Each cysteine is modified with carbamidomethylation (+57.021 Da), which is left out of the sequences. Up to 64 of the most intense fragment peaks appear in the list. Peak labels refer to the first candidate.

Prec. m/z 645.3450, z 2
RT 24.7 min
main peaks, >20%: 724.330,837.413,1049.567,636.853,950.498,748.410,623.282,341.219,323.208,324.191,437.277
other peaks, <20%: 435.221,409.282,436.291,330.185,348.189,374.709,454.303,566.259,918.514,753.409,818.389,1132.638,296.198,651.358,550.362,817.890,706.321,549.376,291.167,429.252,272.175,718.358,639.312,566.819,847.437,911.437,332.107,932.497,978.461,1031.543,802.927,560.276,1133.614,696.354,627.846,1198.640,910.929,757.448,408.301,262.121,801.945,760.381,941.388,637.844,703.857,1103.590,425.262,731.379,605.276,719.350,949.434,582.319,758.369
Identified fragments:
m/z 291.17: y3 +SGK
m/z 348.19: y4 +G
m/z 435.22: y5 +S
m/z 324.19: b3 +(pyro)-QIV
m/z 437.28: b4 +I
m/z 550.36: b5 +I
m/z 296.20: a3
m/z 409.28: a4
Ranking:
- (pyro)-QIVIITGM(ox)SGSGK (confidence 90%)
Modifications: cyclisation to pyroglutamate on the N-terminus and oxidation on M8
Elemental formula: C55H96N14O19S
Monoisotopic mass: 1288.6697 Da
Precursor mass error: +4.5 ppm
Intensity explained: 12%
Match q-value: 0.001
From protein: Nucleotide-binding protein MXAN_6564 (MXAN_6564, Q1CY37)
Observed mass: 1288.675 Da
Another precursor seems to contribute: VMVVVSDTGQGIPPEHLR, 3+, precursor 645.34. Ions: b3 330.19, y3 425.26, b4 429.25, y5 651.36, y6 748.41, y8 918.51, y10 1103.59

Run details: The sample was taken from Myxococcus xanthus DK 1622. Experimental condition: strain: DK1622 background; material: cells. enzyme=trypsin. Data were collected with HCD fragmentation on Orbitrap Exploris 480.